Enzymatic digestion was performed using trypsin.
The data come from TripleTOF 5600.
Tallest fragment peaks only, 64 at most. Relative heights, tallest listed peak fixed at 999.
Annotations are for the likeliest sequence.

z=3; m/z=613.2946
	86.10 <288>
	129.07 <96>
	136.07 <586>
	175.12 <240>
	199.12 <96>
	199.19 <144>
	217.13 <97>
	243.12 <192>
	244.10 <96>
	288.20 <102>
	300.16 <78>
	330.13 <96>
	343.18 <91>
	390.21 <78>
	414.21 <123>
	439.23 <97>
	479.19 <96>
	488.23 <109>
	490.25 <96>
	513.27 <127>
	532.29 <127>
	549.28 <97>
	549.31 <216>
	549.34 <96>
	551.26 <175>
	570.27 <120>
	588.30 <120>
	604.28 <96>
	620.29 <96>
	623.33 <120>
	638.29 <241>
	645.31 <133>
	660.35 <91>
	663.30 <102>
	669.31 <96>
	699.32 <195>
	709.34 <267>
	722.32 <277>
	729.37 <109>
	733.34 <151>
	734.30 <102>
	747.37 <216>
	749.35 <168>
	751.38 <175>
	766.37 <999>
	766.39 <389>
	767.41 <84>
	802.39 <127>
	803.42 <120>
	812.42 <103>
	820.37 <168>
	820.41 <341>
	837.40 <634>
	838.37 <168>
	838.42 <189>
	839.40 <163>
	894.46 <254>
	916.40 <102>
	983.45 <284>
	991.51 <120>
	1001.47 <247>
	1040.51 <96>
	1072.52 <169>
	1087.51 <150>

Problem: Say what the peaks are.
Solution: y_1 +R (175.12); y_2 +L (288.20); y_4 +NF (549.31); y_5 +C[+57.0215] (709.34); y_6 +G (766.37); y_7 +A (837.40); y_9 +SY (1087.51); b_5 (551.26); b_6 +S (638.29); b_7 +L (751.38); b_8 +S (838.42); b_9 +Y (1001.47); b_10 +A (1072.52); y_4-NH3 (532.29); y_6-NH3 (749.35); y_7-NH3 (820.37); b_6-H2O (620.29); b_8-H2O (820.41); b_9-H2O (983.45); int. AG (129.07); immonium L/I (86.10); immonium Y (136.07)

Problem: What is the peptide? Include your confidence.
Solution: [+42.0106]-ATQAHSLSYAGC[+57.0215]NFLR
Match probability: 0.99

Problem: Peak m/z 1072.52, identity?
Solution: m/z 1072.52, ion b_10, the first 10 residues (ATQAHSLSYA), charge 1+.

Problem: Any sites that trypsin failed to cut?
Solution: No, none.

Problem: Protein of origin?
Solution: RNA 3'-terminal phosphate cyclase-like protein (RCL1, Q9Y2P8), residues 2 to 17.

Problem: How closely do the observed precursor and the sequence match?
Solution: By calculation the m/z is 613.2932, which means an error of +2.3 ppm.